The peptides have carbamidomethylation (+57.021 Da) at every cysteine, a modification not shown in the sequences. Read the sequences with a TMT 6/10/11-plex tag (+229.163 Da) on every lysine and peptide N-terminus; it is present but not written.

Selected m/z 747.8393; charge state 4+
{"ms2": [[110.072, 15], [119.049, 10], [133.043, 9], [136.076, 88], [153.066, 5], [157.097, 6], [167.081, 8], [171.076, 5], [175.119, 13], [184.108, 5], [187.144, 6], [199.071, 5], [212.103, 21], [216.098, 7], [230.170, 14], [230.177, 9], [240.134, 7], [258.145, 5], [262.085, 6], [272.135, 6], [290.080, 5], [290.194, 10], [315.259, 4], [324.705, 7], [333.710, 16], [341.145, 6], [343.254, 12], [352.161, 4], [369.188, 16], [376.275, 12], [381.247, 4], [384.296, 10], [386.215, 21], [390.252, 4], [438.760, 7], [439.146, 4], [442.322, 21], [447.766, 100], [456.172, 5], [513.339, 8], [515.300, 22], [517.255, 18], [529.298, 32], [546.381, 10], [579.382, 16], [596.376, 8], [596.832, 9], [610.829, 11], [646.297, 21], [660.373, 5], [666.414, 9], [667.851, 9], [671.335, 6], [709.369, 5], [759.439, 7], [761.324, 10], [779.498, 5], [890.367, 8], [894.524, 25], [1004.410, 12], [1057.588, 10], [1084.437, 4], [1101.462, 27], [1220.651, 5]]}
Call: IVHSLDYYNTCEYPNEDEMPNR
How sure: very strong
Also possible: n/a
Molecular formula: C126[13C]4H191N32[15N]O44S2
Calculated mass: 2987.3269 Da
Precursor mass error: +0.4 ppm
Cleavages seen: 17 of 21
Source protein: Serrate RNA effector molecule homolog (SRRT, Q9BXP5)
Protein positions: 618-639
Protein's organism: Homo sapiens
Stretches of unproven order: T10-Y13, P20-N21
Fragment ions: imm H 110.07; imm C(cam) 133.04; imm Y 136.08; y1 175.12; int. PN-CO 184.11; int. PN 212.10; int. NT 216.10; tag ion 230.17; int. TC 262.09; y2-NH3 272.14; int. CE 290.08; b3 2+ 290.19; a1 315.26; b4-H2O 2+ 324.71; b4 2+ 333.71; int. PNE 341.15; b1 343.25; y3-NH3 369.19; b5-H2O 2+ 381.25; y3 386.22; b5 2+ 390.25; b6-H2O 2+ 438.76; b2 442.32; b6 2+ 447.77; int. PNED 456.17; y4 517.26; b7 2+ 529.30; b3 579.38; b8 2+ 610.83; y5 646.30; b4 666.41; b9 2+ 667.85; b10-H2O 2+ 709.37; y6 761.32; b5 779.50; y7 890.37; b6 894.52; y8 1004.41; b7 1057.59; y9-NH3 1084.44; y9 1101.46; b8 1220.65

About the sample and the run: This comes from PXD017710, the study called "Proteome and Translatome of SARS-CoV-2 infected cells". Taxon: Homo sapiens. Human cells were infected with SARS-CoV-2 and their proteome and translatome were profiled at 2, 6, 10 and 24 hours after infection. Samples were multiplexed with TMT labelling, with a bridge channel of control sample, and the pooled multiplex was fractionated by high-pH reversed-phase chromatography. Sample conditions: run type: fraction series; material: cells; fraction: 2. Proteins were cut into peptides with trypsin. Acquisition details: instrument Q Exactive HF, fragmentation HCD.